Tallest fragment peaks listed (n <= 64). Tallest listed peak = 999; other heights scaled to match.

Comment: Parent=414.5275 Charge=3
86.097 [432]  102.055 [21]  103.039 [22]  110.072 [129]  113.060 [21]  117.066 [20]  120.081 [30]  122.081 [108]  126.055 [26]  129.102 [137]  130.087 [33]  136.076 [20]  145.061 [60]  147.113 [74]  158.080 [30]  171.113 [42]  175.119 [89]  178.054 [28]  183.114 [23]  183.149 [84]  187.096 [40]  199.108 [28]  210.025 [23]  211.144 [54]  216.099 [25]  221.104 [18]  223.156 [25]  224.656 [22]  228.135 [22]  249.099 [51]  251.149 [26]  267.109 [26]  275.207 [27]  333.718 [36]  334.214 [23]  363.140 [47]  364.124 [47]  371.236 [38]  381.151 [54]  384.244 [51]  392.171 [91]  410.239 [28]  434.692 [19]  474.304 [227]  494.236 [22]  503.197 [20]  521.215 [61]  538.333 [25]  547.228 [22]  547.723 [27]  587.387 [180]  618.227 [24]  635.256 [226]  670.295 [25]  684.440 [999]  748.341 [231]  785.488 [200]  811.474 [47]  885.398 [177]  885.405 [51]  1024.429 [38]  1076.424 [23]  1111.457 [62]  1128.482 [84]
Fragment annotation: 175.119 y1; 392.171 y3; 521.215 y4; 635.256 y5; 748.341 y6; 885.398 y7; 1128.482 y9; 228.135 b2; 494.236 b4; 618.227 y5-NH3; 434.692 y7-NH3 2+; 1111.457 y9-NH3; 363.140 int(NEH-H2O); 381.151 int(NEH); 86.097 imm. L/I; 102.055 imm. E; 110.072 imm. H
Best match: INEHLNEGC[Carbamidomethyl]R (99%)
Mods: carbamidomethylation on C9 | Formula: C49H80N18O18S | Theoretical neutral mass: 1240.5619 Da | Mass error: -1.0 ppm | Matched intensity: 36% | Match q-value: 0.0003 | Source protein: ER-derived vesicles protein ERV46 (ERV46, P39727) | Position in protein: 198-207 | Protein's organism: Saccharomyces cerevisiae | Order not shown by the fragments: G8-C9

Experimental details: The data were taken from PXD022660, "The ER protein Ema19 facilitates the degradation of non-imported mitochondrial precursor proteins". Species in the dataset: Chlamydomonas reinhardtii and Saccharomyces cerevisiae. Experimental condition: material: cell lysate; medium: full medium with 2% glucose; extract: GFP-Trap co-immunoprecipitation, on-bead tryptic digest. The digestion used trypsin. Source instrument: Q Exactive HF. Processing: isotope clusters collapsed and converted to charge 1; other peaks left as measured.